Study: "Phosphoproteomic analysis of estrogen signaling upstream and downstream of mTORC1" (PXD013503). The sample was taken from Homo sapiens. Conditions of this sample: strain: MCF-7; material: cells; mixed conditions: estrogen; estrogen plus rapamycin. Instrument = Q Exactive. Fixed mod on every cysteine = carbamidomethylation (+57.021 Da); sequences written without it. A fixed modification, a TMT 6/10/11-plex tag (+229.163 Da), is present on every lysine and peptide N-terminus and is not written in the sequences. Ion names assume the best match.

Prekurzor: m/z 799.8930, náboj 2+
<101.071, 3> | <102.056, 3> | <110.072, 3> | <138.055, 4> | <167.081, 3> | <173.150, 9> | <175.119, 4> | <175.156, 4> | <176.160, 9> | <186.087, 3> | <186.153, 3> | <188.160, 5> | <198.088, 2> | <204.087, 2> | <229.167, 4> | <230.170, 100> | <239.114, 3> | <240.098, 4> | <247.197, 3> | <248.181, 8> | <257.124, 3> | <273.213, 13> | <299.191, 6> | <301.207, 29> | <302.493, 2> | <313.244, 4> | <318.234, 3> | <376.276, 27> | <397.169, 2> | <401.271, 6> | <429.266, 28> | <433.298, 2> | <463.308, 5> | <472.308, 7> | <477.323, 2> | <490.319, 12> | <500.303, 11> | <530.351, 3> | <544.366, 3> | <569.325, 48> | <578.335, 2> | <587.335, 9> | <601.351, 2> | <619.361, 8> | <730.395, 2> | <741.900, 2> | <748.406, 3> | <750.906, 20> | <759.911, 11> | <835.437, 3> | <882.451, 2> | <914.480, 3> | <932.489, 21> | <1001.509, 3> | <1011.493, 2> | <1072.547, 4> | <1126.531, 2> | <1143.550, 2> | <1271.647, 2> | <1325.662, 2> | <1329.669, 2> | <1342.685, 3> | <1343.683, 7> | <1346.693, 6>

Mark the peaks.
m/z 376.276: y1
m/z 490.319: y2
m/z 619.361: y3
m/z 748.406: y4
m/z 835.437: y5
m/z 932.489: y6
m/z 301.207: b1
m/z 429.266: b2
m/z 500.303: b3
m/z 601.351: y3-H2O
m/z 730.395: y4-H2O
m/z 914.480: y6-H2O
m/z 1001.509: y7-H3PO4
m/z 1072.547: y8-H3PO4
m/z 569.325: b4-H3PO4
m/z 882.451: b7-H3PO4
m/z 1011.493: b8-H3PO4
m/z 273.213: a1
m/z 401.271: a2
m/z 472.308: a3
m/z 750.906: p-H3PO4++
m/z 101.071: imm Q
m/z 102.056: imm E
m/z 230.170: tag ion

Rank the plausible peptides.
AQAS[Phospho]PSEENK
Posterior probability: 99%

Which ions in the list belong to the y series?
y1, y2, y3, y4, y5 and y6.

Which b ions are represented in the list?
b1, b2 and b3.

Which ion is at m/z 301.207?
That peak, m/z 301.207, is b1: the first residue (A), charge 1+.